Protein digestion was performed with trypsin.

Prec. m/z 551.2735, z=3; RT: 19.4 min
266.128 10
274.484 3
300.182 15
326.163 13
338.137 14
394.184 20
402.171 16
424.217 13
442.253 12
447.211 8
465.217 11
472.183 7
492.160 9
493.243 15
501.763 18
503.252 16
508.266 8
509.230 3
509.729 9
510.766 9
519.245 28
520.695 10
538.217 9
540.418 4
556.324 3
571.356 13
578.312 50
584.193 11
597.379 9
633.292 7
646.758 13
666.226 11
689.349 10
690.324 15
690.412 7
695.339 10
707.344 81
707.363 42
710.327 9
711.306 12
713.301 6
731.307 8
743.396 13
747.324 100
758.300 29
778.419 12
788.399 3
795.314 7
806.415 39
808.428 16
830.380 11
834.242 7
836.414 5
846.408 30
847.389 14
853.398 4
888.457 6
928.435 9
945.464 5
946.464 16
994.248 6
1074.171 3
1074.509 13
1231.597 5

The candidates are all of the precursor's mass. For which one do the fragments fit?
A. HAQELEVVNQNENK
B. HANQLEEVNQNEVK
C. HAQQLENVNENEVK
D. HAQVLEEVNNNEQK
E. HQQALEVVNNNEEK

HQQALEVVNNNEEK, candidate E. The b and y ions that match come to 1 for A, 0 for B, 5 for C, 1 for D and 12 for E.

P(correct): 0.99
Matched peaks: b2 at 266.128, b3 at 394.184, b4-H2O at 447.211, b4 at 465.217, NNNE internal at 472.183, b9-NH3^2 at 501.763, y4 at 519.245, b5 at 578.312, y5 at 633.292, b6-H2O at 689.349, b6-NH3 at 690.324, b6 at 707.344, y6 at 747.324, a7 at 778.419, b7-H2O at 788.399, b7 at 806.415, y7 at 846.408, b8-NH3 at 888.457, y8-NH3 at 928.435, y8 at 945.464, y9 at 1074.509